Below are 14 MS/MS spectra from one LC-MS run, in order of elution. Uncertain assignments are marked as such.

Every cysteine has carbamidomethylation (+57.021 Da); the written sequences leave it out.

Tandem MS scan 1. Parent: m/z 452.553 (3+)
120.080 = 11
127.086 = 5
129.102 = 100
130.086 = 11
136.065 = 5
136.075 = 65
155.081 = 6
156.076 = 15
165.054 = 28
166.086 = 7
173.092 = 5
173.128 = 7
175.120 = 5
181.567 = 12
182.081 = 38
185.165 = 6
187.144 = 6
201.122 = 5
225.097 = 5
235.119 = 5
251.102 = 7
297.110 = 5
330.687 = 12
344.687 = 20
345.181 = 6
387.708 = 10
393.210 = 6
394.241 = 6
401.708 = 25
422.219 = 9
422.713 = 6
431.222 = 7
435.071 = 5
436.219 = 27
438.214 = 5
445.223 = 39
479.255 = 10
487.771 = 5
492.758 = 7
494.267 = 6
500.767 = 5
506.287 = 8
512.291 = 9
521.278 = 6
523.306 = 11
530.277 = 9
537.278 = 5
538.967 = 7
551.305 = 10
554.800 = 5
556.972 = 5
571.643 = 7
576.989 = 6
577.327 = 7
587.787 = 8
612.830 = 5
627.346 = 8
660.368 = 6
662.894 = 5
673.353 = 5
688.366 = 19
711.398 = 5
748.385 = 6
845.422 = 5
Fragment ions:
mz,ion
136.075,imm(Y)
182.081,y1
225.097,b2
297.110,y2
344.687,b6 2+
401.708,b7 2+
436.219,b8-H2O 2+
438.214,b4
445.223,b8 2+
492.758,b9-H2O 2+
521.278,b10-H2O 2+
523.306,a5
530.277,b10 2+
551.305,b5
587.787,b11 2+
660.368,a6
688.366,b6
Proposed peptide: SHRGIHNSIGDY
Confidence: firm
Competing matches: none found
Chemical formula: C57H86N20O19
Theoretical neutral mass: 1354.6378 Da
Residues whose order the peaks leave open: S1-H2, R3-G4, I9-G10

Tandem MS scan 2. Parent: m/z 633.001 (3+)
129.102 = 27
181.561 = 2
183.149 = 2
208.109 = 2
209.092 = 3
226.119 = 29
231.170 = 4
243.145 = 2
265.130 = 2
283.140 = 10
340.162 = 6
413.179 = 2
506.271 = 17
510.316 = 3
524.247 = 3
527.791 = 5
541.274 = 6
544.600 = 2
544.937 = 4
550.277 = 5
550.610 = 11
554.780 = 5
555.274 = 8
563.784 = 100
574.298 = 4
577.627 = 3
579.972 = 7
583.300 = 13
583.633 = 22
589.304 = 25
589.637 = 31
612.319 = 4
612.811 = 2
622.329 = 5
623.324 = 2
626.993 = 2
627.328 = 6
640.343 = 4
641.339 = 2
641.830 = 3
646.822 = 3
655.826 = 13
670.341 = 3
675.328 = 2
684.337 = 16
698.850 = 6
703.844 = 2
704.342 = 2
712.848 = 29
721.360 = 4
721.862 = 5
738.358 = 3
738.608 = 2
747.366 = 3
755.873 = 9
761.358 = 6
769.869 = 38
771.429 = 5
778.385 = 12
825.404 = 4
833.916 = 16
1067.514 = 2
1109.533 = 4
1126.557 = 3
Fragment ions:
mz,ion
231.170,y2
243.145,int. NK
413.179,int. PSGGN
506.271,b9 2+
510.316,b4-NH3
541.274,int. PSGGNK
554.780,b10-H2O 2+
555.274,b10-NH3 2+
563.784,b10 2+
626.993,precursor-H2O 3+
627.328,precursor-NH3 3+
646.822,b12-H2O 2+
655.826,b12 2+
675.328,b13-H2O 2+
684.337,b13 2+
703.844,b14-H2O 2+
704.342,b14-H2O 2+ M+1
712.848,b14 2+
761.358,b15-NH3 2+
769.869,b15 2+
771.429,y8
825.404,b16-NH3 2+
833.916,b16 2+
1109.533,b10-NH3
1126.557,b10
Proposed peptide: RITRPGNTDDPSGGNKVL
Confidence: good
Competing matches: none found
Chemical formula: C78H133N27O28
Theoretical neutral mass: 1895.9813 Da
Residues whose order the peaks leave open: R1-D9, P11-S12, V17-L18

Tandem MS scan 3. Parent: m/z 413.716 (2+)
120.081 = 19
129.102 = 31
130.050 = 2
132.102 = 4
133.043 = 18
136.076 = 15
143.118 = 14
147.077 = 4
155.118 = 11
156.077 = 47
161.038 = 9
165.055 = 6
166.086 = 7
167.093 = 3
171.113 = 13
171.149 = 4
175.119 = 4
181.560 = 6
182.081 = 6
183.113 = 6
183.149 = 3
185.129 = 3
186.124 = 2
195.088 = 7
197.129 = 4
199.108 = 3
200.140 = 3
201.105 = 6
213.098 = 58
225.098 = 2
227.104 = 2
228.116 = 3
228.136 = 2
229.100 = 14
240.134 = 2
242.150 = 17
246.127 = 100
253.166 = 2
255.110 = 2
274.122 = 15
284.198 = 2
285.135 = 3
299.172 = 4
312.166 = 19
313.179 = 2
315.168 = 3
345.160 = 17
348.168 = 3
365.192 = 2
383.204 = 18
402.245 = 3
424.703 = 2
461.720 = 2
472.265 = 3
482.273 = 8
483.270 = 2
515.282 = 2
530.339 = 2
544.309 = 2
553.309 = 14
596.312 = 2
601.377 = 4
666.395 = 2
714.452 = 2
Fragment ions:
mz,ion
133.043,a1
143.118,int. AV-CO
156.077,y1
171.113,int. AV
185.129,int. LA
195.088,y2-H2O
213.098,y2
228.136,int. AVG
242.150,int. AVA
246.127,a2
274.122,b2
284.198,int. LAV
312.166,y3
345.160,b3
365.192,y4-H2O
383.204,y4
482.273,y5
553.309,y6
666.395,y7
Proposed peptide: CLAVAVGH
Confidence: firm
Competing matches: none found
Chemical formula: C35H59N11O10S
Theoretical neutral mass: 825.4167 Da
Residues whose order the peaks leave open: none

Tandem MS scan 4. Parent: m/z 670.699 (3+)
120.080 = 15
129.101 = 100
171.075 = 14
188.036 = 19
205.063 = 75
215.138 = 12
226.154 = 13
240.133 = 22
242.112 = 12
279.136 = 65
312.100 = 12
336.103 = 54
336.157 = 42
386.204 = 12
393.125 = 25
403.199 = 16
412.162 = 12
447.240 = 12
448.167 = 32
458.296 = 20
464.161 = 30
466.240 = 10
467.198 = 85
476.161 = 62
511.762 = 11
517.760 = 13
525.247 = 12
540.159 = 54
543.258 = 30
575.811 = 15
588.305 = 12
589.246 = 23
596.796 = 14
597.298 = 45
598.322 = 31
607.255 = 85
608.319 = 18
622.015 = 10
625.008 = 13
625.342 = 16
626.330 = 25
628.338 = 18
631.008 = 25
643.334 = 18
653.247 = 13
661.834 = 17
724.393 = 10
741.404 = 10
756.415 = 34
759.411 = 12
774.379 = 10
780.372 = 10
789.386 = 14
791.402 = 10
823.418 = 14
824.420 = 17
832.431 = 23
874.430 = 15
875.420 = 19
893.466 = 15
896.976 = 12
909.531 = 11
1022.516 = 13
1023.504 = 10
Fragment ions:
mz,ion
447.240,b7 2+
511.762,b8 2+
575.811,b9 2+
626.330,b10 2+
643.334,b5
724.393,b12 2+
741.404,y7-H2O
756.415,b6
759.411,y7
823.418,b14-H2O 2+
832.431,b14 2+
893.466,b7
1022.516,b8
Proposed peptide: NRLCVLHEKTPVSEKVT
Confidence: good
Competing matches: none found
Chemical formula: C86H148N26O27S
Theoretical neutral mass: 2009.0728 Da
Residues whose order the peaks leave open: N1-V5, P11-V12, S13-E14, K15-T17

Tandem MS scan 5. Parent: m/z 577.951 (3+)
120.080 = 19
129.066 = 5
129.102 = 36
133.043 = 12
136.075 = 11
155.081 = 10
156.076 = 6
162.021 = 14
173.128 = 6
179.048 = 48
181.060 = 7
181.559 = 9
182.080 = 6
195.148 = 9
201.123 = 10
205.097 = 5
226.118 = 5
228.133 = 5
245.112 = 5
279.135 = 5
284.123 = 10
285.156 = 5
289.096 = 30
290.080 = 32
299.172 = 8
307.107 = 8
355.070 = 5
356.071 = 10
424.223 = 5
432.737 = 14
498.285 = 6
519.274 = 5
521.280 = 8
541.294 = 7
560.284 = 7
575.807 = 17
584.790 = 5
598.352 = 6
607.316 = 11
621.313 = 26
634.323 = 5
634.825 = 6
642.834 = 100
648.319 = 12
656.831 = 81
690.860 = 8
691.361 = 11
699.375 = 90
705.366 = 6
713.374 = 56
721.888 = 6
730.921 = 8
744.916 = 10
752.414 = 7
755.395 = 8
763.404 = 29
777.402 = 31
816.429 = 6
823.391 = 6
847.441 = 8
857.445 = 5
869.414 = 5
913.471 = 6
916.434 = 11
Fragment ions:
mz,ion
133.043,imm(C(cam))
179.048,y1
285.156,int. ING
289.096,y2-H2O
290.080,y2-NH3
307.107,y2
541.294,b9 2+
621.313,b10 2+
648.319,b11-NH3 2+
656.831,b11 2+
713.374,b12 2+
777.402,b13 2+
Proposed peptide: RQENIRINGCAIQC
Confidence: good
Competing matches: none found
Chemical formula: C68H118N26O23S2
Theoretical neutral mass: 1730.8305 Da
Residues whose order the peaks leave open: R1-G9

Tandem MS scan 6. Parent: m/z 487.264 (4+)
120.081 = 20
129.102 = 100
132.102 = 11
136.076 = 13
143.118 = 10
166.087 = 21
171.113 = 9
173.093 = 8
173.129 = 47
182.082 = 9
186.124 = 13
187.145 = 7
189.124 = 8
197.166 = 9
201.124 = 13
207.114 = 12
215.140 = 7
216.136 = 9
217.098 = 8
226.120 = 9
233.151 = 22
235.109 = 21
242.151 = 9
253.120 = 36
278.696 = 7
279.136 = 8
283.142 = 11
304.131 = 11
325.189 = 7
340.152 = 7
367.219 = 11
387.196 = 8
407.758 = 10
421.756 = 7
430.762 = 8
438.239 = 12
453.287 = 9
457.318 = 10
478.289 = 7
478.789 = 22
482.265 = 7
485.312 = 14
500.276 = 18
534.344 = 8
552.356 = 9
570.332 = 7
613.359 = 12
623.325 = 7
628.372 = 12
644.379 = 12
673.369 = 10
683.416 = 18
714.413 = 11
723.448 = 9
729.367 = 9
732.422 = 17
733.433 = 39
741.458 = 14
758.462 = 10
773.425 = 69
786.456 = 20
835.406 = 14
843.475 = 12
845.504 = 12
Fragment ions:
mz,ion
120.081,imm(F)
166.087,y1
235.109,y2-H2O
253.120,y2
438.239,y4
457.318,a5
485.312,b5
623.325,y6
835.406,y8
Proposed peptide: VSKGIVNAVKDPDANGKSF
Confidence: good
Competing matches: none found
Chemical formula: C85H140N24O28
Theoretical neutral mass: 1945.0269 Da
Residues whose order the peaks leave open: V1-I5, V6-D11, P12-D13, A14-N15, G16-K17

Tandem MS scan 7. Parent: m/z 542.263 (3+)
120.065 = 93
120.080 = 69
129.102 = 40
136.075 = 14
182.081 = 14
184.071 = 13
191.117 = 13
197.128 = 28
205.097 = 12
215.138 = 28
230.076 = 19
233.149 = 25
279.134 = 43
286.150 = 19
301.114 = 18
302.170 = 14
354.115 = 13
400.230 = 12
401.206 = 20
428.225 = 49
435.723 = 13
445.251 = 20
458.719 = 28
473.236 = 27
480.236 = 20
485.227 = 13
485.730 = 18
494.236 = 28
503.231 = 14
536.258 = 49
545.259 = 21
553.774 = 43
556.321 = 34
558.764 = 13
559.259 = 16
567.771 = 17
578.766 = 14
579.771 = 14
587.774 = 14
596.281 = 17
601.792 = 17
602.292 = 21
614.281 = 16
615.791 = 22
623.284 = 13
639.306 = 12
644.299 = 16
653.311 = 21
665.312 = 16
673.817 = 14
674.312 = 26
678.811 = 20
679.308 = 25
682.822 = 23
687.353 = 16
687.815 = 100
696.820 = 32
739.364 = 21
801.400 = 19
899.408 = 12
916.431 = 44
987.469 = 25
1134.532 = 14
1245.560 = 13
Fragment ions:
mz,ion
120.065,y1
120.080,imm(F)
205.097,int. FG
215.138,y2-H2O
230.076,int. ND
233.149,y2
286.150,b2
301.114,int. NDA
302.170,y3-H2O
400.230,a4
401.206,b7 2+
428.225,b4
458.719,b8 2+
473.236,y6-H2O
485.227,b9-H2O 2+
485.730,b9-NH3 2+
494.236,b9 2+
536.258,precursor-H2O 3+
556.321,b5
558.764,b10-H2O 2+
559.259,b10-NH3 2+
567.771,b10 2+
587.774,b11-NH3 2+
596.281,b11 2+
615.791,b12-H2O 2+
644.299,b13-H2O 2+
653.311,b13 2+
687.353,b6
687.815,b14-H2O 2+
696.820,b14 2+
739.364,y15-H2O 2+
801.400,b7
899.408,b8-NH3
916.431,b8
987.469,b9
1134.532,b10
Proposed peptide: ERAAKMNDAFGGGSLT
Confidence: firm
Competing matches: none found
Chemical formula: C67H109N21O24S
Theoretical neutral mass: 1623.7675 Da
Residues whose order the peaks leave open: E1-R2

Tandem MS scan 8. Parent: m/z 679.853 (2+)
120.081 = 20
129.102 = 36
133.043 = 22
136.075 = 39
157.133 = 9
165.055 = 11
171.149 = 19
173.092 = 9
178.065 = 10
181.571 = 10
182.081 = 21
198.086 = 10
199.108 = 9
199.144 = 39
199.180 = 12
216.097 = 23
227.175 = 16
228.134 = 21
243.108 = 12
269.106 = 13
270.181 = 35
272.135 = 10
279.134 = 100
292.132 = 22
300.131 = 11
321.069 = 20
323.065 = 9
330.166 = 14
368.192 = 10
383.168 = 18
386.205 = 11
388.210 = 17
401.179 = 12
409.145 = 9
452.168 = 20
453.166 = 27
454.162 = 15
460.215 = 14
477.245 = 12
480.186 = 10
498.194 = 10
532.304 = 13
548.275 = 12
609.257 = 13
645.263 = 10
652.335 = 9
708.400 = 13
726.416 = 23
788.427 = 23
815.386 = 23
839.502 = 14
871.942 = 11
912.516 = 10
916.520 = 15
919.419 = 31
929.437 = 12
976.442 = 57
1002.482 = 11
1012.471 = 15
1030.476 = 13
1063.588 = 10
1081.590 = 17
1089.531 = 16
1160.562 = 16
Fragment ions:
mz,ion
129.102,y1-H2O
171.149,a2
199.144,b2
270.181,b3
460.215,y9 2+
609.257,y5
919.419,y9
976.442,y10
1089.531,y11
1160.562,y12
Proposed peptide: VVALGPGGVSMDEK
Confidence: good
Competing matches: none found
Chemical formula: C58H99N15O20S
Theoretical neutral mass: 1357.6912 Da
Residues whose order the peaks leave open: P6-V9, S10-K14

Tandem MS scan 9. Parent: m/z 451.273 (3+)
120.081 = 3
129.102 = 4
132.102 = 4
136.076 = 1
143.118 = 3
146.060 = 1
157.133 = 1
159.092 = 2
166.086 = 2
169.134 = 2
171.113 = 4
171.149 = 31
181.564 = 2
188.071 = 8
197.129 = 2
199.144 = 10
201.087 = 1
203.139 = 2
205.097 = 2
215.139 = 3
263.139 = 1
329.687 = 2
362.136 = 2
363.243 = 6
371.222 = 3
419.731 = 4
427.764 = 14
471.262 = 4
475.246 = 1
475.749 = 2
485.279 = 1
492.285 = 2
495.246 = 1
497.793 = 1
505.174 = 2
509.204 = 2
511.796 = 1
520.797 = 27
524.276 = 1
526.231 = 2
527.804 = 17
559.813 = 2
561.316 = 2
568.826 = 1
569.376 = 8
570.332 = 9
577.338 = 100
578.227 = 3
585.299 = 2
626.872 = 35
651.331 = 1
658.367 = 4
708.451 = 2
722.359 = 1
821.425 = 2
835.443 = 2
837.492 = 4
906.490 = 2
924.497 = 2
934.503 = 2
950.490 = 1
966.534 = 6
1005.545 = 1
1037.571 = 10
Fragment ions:
mz,ion
132.102,y1
143.118,int. VA-CO
171.113,int. VA
171.149,a2
199.144,b2
201.087,int. AE
203.139,y2
363.243,y6 2+
427.764,y7 2+
492.285,y8 2+
527.804,y9 2+
568.826,y10-NH3 2+
569.376,y5
577.338,y10 2+
626.872,y11 2+
708.451,y6-NH3
837.492,y7-NH3
966.534,y8-NH3
1037.571,y9-NH3
Proposed peptide: VVVAEERPRIAL
Confidence: firm
Competing matches: none found
Chemical formula: C60H106N18O17
Theoretical neutral mass: 1350.7983 Da
Residues whose order the peaks leave open: P8-I10

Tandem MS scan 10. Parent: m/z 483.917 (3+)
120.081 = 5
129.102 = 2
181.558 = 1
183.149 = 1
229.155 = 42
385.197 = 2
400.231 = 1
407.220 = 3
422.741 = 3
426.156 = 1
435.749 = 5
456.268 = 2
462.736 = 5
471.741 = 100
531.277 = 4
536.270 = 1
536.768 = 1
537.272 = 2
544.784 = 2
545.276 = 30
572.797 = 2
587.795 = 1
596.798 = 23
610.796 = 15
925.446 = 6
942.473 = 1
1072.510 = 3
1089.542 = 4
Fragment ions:
mz,ion
120.081,imm(F)
229.155,y2
462.736,b8-H2O 2+
471.741,b8 2+
536.270,b9-H2O 2+
536.768,b9-H2O 2+ M+1
545.276,b9 2+
610.796,b10 2+
925.446,b8-NH3
942.473,b8
1072.510,b9-NH3
1089.542,b9
Proposed peptide: ERVRQSADFMPL via the M+1 peak
Confidence: good
Competing matches: none found
Chemical formula: C62H101N19O19S
Theoretical neutral mass: 1447.7242 Da
Residues whose order the peaks leave open: E1-D8, P11-L12

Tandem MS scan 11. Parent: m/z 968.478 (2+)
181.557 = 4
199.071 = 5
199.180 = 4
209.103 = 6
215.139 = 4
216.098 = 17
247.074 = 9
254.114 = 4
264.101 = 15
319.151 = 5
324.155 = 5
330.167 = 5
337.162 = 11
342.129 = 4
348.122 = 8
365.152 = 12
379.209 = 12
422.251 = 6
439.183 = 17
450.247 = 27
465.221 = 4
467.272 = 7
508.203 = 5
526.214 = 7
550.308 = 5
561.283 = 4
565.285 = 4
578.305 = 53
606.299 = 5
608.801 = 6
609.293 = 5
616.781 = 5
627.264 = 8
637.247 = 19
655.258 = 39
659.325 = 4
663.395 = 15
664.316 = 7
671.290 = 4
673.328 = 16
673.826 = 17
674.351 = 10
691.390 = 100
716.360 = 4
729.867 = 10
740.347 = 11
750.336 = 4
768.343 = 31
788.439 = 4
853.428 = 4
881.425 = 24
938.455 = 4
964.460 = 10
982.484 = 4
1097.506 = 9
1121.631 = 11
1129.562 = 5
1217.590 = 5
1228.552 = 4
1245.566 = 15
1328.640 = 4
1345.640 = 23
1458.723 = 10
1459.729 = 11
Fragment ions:
mz,ion
209.103,int. HA
215.139,int. IT
216.098,int. TN
247.074,y2-NH3
264.101,y2
324.155,int. PPE
330.167,int. SEI
337.162,int. QHA
342.129,int. PED
348.122,y3-NH3
365.152,y3
379.209,b3
422.251,a4
439.183,int. PPED
450.247,b4
465.221,int. QHAQ
526.214,int. PPEDS
550.308,a5
561.283,b5-NH3
565.285,b10 2+
578.305,b5
608.801,b11 2+
655.258,int. PPEDSE
663.395,a6
664.316,b12-H2O 2+
671.290,int. PEDSEI
673.328,b12 2+
673.826,b12 2+ M+1
691.390,b6
729.867,b13 2+
788.439,b7
1129.562,b10
1228.552,y11-NH3
1245.566,y11
1345.640,b12
1458.723,b13
1459.729,b13 M+1
Proposed peptide: IQHAQIPPEDSEIITNM
Confidence: firm
Competing matches: none found
Chemical formula: C83H134N22O29S
Theoretical neutral mass: 1934.9408 Da
Residues whose order the peaks leave open: I1-H3, P8-D10, N16-M17

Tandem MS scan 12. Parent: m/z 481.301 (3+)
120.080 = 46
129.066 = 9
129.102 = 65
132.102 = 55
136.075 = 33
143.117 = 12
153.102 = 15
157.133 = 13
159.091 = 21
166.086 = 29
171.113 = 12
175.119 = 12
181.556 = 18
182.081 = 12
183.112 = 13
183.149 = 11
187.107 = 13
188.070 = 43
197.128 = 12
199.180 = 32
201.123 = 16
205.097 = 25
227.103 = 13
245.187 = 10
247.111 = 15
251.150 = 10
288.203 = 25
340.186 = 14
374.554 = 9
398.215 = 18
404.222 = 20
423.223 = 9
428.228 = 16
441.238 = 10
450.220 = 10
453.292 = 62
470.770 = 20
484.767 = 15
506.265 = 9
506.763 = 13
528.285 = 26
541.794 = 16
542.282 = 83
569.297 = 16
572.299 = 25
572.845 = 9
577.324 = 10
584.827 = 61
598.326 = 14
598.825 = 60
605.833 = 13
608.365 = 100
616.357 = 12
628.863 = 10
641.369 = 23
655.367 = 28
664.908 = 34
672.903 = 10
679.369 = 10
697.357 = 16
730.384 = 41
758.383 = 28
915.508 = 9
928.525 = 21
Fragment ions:
mz,ion
136.075,imm(Y)
175.119,y1
199.180,a2
288.203,y2
572.845,y9 2+
608.365,y10 2+
664.908,y11 2+
915.508,y7-NH3
Proposed peptide: IIAVLPRYVEIR
Confidence: firm
Competing matches: none found
Chemical formula: C68H116N18O16
Theoretical neutral mass: 1440.8817 Da
Residues whose order the peaks leave open: V4-E10

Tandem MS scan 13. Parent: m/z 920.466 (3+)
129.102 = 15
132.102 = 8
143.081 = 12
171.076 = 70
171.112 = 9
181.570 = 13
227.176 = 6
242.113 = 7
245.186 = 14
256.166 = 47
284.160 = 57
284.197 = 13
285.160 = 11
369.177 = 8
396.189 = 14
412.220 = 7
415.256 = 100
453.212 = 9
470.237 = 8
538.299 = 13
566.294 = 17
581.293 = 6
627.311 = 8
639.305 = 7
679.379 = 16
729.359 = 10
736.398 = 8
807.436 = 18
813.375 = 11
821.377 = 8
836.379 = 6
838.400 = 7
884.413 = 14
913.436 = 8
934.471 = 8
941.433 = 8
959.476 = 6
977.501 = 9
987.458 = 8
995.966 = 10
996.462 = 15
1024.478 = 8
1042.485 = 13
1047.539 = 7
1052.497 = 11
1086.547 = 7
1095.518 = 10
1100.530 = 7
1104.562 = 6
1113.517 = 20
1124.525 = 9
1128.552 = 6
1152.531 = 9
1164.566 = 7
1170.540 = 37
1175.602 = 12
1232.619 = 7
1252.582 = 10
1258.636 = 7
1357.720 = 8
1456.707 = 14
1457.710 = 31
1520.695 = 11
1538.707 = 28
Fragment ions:
mz,ion
132.102,y1
227.176,y2-H2O
242.113,int. GPS
245.186,y2
284.160,int. P[Oxidation]GI
284.197,y3-H2O
369.177,b4-NH3
396.189,int. P[Oxidation]GPQ
412.220,int. EKGP
415.256,y4
453.212,int. P[Oxidation]GPQG
566.294,int. P[Oxidation]GPQGL
627.311,b7
813.375,b9
884.413,b10
913.436,a11
941.433,b11
995.966,b23 2+
996.462,b23 2+ M+1
1024.478,b12-H2O
1042.485,b12
1052.497,b24 2+
1095.518,b13-H2O
1100.530,b25-NH3 2+
1113.517,b13
1128.552,b26-H2O 2+
1152.531,b14-H2O
1164.566,b27-NH3 2+
1170.540,b14
1520.695,b18-H2O
1538.707,b18
Proposed peptide: AGEKGPSGEAGTAGPP[Oxidation]GTP[Oxidation]GPQGLLGAP[Oxidation]GIL
Confidence: speculative
Competing matches: none found

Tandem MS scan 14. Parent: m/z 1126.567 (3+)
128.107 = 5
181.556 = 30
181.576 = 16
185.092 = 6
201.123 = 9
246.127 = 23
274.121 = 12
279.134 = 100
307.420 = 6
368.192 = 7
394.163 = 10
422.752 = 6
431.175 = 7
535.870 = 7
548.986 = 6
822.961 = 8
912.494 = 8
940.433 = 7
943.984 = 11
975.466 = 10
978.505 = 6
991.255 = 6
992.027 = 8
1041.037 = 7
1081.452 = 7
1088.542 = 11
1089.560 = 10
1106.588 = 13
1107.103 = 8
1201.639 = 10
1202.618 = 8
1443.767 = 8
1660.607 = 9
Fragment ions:
mz,ion
201.123,int. LS
246.127,a2
274.121,b2
279.134,y2
394.163,y3
943.984,b16 2+
975.466,b8
992.027,b17-NH3 2+
1088.542,b9
1106.588,b19 2+
1201.639,b10
1443.767,b12
Proposed peptide: CLSEDKKNIILEEGKEILVGDVGQTVDDPY via the M+1 peak
Confidence: good
Competing matches: none found
Chemical formula: C146H238N36O53S
Theoretical neutral mass: 3375.6756 Da
Residues whose order the peaks leave open: C1-L2, S3-N8, L11-E12, E13-E16, I17-V19, G20-D27, P29-Y30

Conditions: Sample species: Homo sapiens. The digesting enzyme was chymotrypsin. Fragment spectra were generated by HCD and measured on Orbitrap Eclipse.